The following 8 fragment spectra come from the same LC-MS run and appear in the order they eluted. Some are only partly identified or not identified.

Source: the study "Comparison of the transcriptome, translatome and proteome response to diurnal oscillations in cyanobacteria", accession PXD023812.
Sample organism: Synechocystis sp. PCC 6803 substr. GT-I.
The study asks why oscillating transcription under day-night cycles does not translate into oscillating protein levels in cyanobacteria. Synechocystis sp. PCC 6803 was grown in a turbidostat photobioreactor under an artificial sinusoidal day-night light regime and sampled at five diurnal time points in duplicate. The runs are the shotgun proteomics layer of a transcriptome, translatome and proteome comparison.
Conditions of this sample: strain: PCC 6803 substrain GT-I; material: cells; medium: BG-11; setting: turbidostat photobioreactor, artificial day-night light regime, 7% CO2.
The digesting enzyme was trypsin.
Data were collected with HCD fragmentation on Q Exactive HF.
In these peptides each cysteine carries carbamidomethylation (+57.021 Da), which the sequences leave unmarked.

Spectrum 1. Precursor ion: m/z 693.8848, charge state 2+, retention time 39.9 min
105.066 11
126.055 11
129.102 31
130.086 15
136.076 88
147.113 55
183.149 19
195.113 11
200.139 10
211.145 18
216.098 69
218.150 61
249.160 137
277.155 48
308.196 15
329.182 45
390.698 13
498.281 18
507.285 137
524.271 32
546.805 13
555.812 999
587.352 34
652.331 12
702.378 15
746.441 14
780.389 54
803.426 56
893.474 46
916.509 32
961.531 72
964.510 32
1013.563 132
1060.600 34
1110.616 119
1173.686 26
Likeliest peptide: YLPPLTDQQIAK
ID confidence: 99%
Error: -0.3 ppm
Cleavages seen: 8 of 11
Explained peaks: 129.102 y1-H2O+, 130.086 y1-NH3+, 136.076 imm. Y, 147.113 y1+, 183.149 int LP-CO, 195.113 int PP, 200.139 y2-H2O+, 211.145 int LP, 218.150 y2+, 249.160 a2+, 277.155 b2+, 308.196 int LPP, 498.281 y9-H2O++, 507.285 y9++, 524.271 int PPLTD, 546.805 y10-H2O++, 555.812 y10++, 587.352 y5+, 652.331 int PPLTDQ, 702.378 y6+, 803.426 y7+, 916.509 y8+, 1013.563 y9+, 1110.616 y10+

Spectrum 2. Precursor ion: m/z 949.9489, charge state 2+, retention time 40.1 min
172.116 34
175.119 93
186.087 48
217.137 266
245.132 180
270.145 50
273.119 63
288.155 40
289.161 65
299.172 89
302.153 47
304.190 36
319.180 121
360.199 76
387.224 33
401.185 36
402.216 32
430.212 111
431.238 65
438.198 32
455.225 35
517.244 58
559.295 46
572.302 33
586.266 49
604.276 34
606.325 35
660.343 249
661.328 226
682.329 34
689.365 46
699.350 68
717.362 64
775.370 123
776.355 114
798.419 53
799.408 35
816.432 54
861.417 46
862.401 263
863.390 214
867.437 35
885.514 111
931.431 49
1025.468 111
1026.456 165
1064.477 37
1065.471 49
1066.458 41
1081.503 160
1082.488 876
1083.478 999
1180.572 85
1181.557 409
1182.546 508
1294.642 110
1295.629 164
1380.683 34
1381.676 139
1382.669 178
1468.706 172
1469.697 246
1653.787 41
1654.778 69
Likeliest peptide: MLGQSSLVGYSN[Deamidated]TQAANR picked at isotope +1
ID confidence: 60%
Lower-ranked matches: MLGQSSLVGYSN[Deamidated]TQ[Deamidated]AANR - 25%
Explained peaks for the first candidate: 175.119 y1+, 186.087 int GQ, 217.137 a2+, 245.132 b2+, 270.145 int SSL-H2O, 273.119 int GQS, 288.155 int SSL, 289.161 y2+, 299.172 int LGQ, 302.153 b3+, 360.199 y3+, 387.224 int SSLV, 402.216 a4+, 430.212 b4+, 431.238 y4+, 517.244 b5+, 559.295 y5+, 586.266 b6-H2O+, 604.276 b6+, 660.343 y6+, 682.329 y13-H2O++, 689.365 a7+, 699.350 b7-H2O+, 717.362 b7+, 775.370 y7+, 798.419 b8-H2O+, 799.408 b8-NH3+, 816.432 b8+, 862.401 y8+, 1025.468 y9+, 1064.477 y10-H2O+, 1065.471 y10-NH3+, 1082.488 y10+, 1181.557 y11+, 1294.642 y12+, 1381.676 y13+, 1382.669 y13+ iso1, 1468.706 y14+, 1469.697 y14+ iso1, 1653.787 y16+, 1654.778 y16+ iso1

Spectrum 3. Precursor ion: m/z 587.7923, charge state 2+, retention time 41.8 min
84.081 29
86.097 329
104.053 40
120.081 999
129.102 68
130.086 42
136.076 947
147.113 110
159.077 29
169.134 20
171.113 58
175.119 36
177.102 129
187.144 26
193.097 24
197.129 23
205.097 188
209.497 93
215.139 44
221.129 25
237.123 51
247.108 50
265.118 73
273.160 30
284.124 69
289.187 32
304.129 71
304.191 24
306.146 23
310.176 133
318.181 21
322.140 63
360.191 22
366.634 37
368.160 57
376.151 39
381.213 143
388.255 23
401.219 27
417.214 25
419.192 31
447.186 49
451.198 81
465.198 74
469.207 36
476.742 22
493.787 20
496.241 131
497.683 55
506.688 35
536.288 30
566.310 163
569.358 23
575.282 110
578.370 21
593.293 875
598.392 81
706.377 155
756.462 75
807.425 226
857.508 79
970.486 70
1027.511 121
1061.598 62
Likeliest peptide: FGYTLPN[Deamidated]AYK
ID confidence: 99%
Error: -0.5 ppm
Cleavages seen: 9 of 9
Explained peaks: 84.081 imm. K-NH3, 86.097 imm. L/I, 120.081 imm. F, 129.102 y1-H2O+, 130.086 y1-NH3+, 136.076 imm. Y, 147.113 y1+, 177.102 a2+, 187.144 int TL-CO, 197.129 int TL-H2O, 205.097 b2+, 215.139 int TL, 237.123 int YT-CO, 247.108 int YT-H2O, 265.118 int YT, 284.124 int PN[Deamidated]A, 304.129 int GYT-H2O, 310.176 y2+, 322.140 int GYT, 368.160 b3+, 381.213 y3+, 447.186 int PN[Deamidated]AY, 451.198 b4-H2O+, 469.207 b4+, 476.742 y8-H2O++, 496.241 y4+, 593.293 y5+, 706.377 y6+, 807.425 y7+, 970.486 y8+, 1027.511 y9+

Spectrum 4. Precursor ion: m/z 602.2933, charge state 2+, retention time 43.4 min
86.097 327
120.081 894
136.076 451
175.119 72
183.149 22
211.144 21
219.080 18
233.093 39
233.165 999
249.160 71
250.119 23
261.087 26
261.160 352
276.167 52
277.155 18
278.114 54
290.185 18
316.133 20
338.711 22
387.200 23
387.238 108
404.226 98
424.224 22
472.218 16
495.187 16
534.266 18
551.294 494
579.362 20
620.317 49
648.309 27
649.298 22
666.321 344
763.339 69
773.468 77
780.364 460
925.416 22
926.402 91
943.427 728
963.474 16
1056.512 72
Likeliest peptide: FLYNN[Deamidated]FQTR
ID confidence: 99%
Error: +0.0 ppm
Cleavages seen: 8 of 8
Explained peaks: 86.097 imm. L/I, 120.081 imm. F, 136.076 imm. Y, 175.119 y1+, 233.165 a2+, 249.160 int LY-CO, 250.119 int YN-CO, 261.160 b2+, 276.167 y2+, 277.155 int LY, 278.114 int YN, 387.200 y3-NH3+, 404.226 y3+, 424.224 b3+, 472.218 y7++, 534.266 y4-NH3+, 551.294 y4+, 648.309 y5-H2O+, 649.298 y5-NH3+, 666.321 y5+, 763.339 y6-NH3+, 780.364 y6+, 925.416 y7-H2O+, 926.402 y7-NH3+, 943.427 y7+, 1056.512 y8+

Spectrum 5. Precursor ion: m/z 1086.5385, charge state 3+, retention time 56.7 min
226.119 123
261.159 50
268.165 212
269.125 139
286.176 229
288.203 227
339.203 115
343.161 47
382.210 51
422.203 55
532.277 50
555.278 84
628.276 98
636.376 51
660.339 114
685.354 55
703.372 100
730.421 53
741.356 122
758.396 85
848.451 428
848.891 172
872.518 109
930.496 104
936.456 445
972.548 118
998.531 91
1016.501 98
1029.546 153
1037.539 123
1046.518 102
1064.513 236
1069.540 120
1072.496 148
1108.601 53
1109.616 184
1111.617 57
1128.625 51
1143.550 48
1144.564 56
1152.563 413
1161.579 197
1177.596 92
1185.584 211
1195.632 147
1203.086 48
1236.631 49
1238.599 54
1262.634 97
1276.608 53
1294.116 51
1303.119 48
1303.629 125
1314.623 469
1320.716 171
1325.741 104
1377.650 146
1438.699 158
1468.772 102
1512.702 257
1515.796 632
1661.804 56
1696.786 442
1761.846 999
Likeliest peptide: GNPIGTLEATPN[Deamidated]EGHSTGTQVSFLPDTQIFK
ID confidence: 85%
Error: +1.5 ppm
Cleavages seen: 12 of 30
Explained peaks: 268.165 y4++, 269.125 b3+, 382.210 b4+, 422.203 b5-NH3+, 555.278 int PDTQI, 636.376 y5+, 703.372 y12-NH3++, 848.451 y7+, 1046.518 y19++, 1108.601 y9+, 1143.550 y21-H2O++, 1152.563 y21++, 1195.632 y10+, 1203.086 y22++, 1238.599 y23++, 1294.116 y24-H2O++, 1303.119 y24++, 1303.629 y24++ iso1, 1438.699 y27++

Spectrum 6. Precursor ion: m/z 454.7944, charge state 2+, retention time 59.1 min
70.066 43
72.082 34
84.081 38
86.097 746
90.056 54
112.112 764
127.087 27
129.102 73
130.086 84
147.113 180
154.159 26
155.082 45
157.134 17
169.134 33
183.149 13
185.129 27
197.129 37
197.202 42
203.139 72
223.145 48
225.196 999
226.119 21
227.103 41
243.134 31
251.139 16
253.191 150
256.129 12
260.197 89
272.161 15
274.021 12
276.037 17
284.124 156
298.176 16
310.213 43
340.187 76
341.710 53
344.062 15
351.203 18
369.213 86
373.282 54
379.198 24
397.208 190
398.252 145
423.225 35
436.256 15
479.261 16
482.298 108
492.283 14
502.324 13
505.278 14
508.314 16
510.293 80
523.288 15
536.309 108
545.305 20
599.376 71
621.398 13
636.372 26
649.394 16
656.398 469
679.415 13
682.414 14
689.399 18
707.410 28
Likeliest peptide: [Delta:H(2)C(2)]-LLGPELIK
ID confidence: 80%
Explained peaks: 70.066 imm. P, 84.081 imm. K-NH3, 86.097 imm. L/I, 112.112 a1+, 127.087 int GP-CO, 129.102 y1-H2O+, 130.086 y1-NH3+, 147.113 y1+, 155.082 int GP, 225.196 a2+, 227.103 int PE, 243.134 int EL, 253.191 b2+, 260.197 y2+, 284.124 int GPE, 310.213 b3+, 340.187 int PEL, 373.282 y3+, 397.208 int LGPE, 502.324 y4+, 508.314 a5+, 536.309 b5+, 599.376 y5+, 621.398 a6+, 649.394 b6+, 656.398 y6+

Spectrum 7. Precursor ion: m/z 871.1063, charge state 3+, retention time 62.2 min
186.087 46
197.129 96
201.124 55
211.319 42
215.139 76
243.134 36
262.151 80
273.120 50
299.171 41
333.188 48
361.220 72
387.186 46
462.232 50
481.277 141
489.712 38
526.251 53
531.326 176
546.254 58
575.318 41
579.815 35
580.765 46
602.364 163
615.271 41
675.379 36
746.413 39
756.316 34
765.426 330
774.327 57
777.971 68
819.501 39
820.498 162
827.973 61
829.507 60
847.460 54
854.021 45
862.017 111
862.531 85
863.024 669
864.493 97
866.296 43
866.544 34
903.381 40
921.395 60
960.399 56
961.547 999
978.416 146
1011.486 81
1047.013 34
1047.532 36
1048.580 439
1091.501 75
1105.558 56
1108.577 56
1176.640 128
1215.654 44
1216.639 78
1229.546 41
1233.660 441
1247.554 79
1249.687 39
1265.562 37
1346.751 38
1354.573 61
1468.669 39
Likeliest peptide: TGIDNN[Deamidated]SAFGLSSLGQSPVYAGLVSR
ID confidence: 50%
Lower-ranked matches: TGIDN[Deamidated]NSAFGLSSLGQSPVYAGLVSR - 35%
Explained peaks for the first candidate: 186.087 int GQ, 197.129 int PV, 201.124 int LS, 262.151 y2+, 273.120 int GQS, 299.171 int LGQ, 361.220 y3+, 387.186 b4+, 481.277 y9++, 531.326 y5+, 579.815 y11-H2O++, 602.364 y6+, 756.316 b8-H2O+, 765.426 y7+, 774.327 b8+, 847.460 y8-NH3+, 864.493 y8+, 903.381 b9-H2O+, 921.395 b9+, 960.399 b10-H2O+, 961.547 y9+, 978.416 b10+, 1047.532 y21-NH3++, 1048.580 y10+, 1091.501 b11+, 1176.640 y11+, 1215.654 y12-H2O+, 1216.639 y12-NH3+, 1233.660 y12+, 1247.554 b13-H2O+, 1265.562 b13+, 1346.751 y13+

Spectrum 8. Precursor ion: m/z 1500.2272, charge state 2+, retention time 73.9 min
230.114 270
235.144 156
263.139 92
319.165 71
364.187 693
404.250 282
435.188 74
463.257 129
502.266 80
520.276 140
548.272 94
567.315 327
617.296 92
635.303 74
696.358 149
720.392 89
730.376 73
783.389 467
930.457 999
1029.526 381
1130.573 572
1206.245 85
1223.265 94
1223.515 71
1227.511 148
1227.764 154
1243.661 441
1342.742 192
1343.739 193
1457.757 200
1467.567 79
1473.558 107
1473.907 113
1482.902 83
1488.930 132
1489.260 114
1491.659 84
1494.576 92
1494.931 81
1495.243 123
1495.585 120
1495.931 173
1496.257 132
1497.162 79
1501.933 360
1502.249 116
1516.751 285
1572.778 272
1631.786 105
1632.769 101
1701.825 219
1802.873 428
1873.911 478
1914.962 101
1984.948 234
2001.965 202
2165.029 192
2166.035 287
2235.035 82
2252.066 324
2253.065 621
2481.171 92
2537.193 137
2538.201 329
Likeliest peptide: SIYVGN[Deamidated]LSYQATEDDVLTVFSEYGTVK
ID confidence: 98%
Error: +2.1 ppm
Cleavages seen: 20 of 26
Explained peaks: 235.144 int YV-CO, 263.139 int YV, 364.187 b3+, 404.250 y4+, 435.188 int YVGN[Deamidated], 463.257 b4+, 502.266 b5-H2O+, 520.276 b5+, 567.315 y5+, 617.296 b6-H2O+, 635.303 b6+, 696.358 y6+, 730.376 b7-H2O+, 783.389 y7+, 930.457 y8+, 1029.526 y9+, 1130.573 y10+, 1243.661 y11+, 1457.757 y13+, 1572.778 y14+, 1701.825 y15+, 1802.873 y16+, 1873.911 y17+, 1984.948 y18-NH3+, 2001.965 y18+, 2165.029 y19+, 2166.035 y19+ iso1, 2235.035 y20-NH3+, 2252.066 y20+, 2253.065 y20+ iso1, 2537.193 y23+, 2538.201 y23+ iso1